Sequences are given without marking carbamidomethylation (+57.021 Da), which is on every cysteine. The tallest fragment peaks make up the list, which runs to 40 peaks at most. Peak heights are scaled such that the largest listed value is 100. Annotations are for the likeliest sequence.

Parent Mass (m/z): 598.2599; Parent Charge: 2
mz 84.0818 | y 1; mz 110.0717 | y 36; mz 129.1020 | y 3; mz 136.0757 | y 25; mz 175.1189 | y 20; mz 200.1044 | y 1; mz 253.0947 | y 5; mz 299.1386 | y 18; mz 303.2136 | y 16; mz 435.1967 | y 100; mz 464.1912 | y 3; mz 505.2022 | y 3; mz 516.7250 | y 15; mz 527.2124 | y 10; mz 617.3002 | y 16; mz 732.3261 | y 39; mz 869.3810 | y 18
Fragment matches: 435.1967 is y7++, 732.3261 is y6, 110.0717 is imm H, 136.0757 is imm Y, 175.1189 is y1, 869.3810 is y7, 299.1386 is a2, 617.3002 is y5, 516.7250 is y8++, 253.0947 is HD internal, 464.1912 is b3
First choice: YYHDEQQGR
How sure: 99%
Monoisotopic mass: 1194.5054 Da; Cleavages seen: 5 of 8; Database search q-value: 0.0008; Source protein: (S)-ureidoglycine aminohydrolase cupin domain-containing protein (PP_2742, Q88JA7); Observed mass: 1194.505 Da; Order not fixed by the main ion series: E5-G8

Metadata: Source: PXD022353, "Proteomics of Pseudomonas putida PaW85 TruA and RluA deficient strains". organism=Pseudomonas putida KT2440. Experimental condition: strain: PaW85 (KT2440 isogenic); material: whole cells; genotype: wild type; medium: M9 glucose + casamino acids; time: mid-log phase. Digestion of the proteins employed trypsin. Mass spectrometer used: LTQ Orbitrap XL.